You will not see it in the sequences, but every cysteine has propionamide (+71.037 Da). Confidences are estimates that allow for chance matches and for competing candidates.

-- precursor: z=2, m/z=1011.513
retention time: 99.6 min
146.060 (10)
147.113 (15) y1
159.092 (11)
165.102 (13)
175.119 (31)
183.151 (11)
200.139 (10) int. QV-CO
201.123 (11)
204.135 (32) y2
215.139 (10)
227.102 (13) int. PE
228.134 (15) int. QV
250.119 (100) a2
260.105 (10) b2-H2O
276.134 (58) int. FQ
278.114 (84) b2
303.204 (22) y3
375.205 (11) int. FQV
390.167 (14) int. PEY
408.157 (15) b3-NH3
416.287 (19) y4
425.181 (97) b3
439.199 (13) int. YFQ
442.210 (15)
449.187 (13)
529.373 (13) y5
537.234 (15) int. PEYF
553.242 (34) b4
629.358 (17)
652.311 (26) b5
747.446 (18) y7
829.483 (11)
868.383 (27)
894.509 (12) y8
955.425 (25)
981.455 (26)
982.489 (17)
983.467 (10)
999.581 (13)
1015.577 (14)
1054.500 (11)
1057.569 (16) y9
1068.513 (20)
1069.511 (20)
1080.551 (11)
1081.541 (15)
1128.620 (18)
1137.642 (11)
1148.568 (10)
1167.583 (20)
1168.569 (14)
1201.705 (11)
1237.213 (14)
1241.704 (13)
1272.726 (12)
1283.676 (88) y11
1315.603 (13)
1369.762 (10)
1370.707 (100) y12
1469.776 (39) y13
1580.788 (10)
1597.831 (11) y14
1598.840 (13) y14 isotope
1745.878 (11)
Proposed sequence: NYFQVSPEYFSMLLVGK
Estimated confidence: firm
Close rivals: none in contention
Modified residues: none; Molecular formula: C96H140N20O26S; Matched intensity: 63%; From protein: Coiled-coil domain-containing protein 80 (CCDC80, Q76M96); Residues: 855-871; Organism: Homo sapiens; Neutral mass: 2021.011 Da

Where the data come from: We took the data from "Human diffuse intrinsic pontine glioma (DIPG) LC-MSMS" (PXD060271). Organism: Homo sapiens. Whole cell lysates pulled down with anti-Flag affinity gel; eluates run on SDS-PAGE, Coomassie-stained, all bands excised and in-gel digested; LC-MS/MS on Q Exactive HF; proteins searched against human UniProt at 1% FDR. Proteins were cut into peptides with trypsin. Spectra were acquired by HCD fragmentation; the instrument was Q Exactive HF.